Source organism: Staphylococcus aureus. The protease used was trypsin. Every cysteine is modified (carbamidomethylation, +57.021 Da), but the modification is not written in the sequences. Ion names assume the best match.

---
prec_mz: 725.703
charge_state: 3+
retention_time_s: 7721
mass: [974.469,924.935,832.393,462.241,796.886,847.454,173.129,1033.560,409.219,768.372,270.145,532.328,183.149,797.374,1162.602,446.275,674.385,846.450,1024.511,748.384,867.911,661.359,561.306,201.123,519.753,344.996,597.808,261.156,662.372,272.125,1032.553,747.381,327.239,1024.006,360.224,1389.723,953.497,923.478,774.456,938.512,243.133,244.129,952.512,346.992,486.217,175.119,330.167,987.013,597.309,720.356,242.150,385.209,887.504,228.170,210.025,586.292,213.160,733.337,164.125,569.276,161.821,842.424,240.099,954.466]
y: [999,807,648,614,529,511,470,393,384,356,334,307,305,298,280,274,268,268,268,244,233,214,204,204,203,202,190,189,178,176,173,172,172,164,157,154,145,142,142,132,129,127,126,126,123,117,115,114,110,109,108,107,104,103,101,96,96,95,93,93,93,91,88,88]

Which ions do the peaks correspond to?
175.119 → y1
409.219 → y3
923.478 → y8
462.241 → y8^2+
519.753 → y9^2+
768.372 → y13^2+
796.886 → y14^2+
832.393 → y15^2+
867.911 → y16^2+
924.935 → y17^2+
974.469 → y18^2+
1024.006 → y19^2+
228.170 → b2
327.239 → b3
164.125 → b3^2+
1024.511 → y19^2+ iso1

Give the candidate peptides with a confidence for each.
1. KVVNAAGPWVDDVRSGDYAR	firm

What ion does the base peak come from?
Ion: y18^2+. m/z: 974.469. Corresponds to the last 18 residues (VNAAGPWVDDVRSGDYAR), charge 2+.

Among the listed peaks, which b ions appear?
b2 and b3.